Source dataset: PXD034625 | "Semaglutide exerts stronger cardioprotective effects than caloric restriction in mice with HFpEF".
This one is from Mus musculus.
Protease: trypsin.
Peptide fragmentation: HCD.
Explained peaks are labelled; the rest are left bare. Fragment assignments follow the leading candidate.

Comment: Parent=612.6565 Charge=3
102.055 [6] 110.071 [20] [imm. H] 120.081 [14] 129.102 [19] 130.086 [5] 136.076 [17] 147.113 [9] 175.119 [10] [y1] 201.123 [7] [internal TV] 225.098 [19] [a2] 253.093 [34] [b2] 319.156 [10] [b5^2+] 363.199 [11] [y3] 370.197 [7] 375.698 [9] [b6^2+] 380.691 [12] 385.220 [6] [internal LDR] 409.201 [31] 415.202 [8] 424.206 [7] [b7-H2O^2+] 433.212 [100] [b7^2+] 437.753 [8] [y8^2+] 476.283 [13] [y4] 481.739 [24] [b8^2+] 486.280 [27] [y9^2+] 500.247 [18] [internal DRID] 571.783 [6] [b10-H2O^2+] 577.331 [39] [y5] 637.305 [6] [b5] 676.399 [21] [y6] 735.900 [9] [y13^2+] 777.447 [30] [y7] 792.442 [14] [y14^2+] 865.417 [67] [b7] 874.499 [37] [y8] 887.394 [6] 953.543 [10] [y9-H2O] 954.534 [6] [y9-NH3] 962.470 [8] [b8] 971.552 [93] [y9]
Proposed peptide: [Formyl]-SHLDRIDPPTVTITSR
Assignment confidence: 0.80
Other contenders: S[Formyl]HLDRIDPPTVTITSR, probability 0.05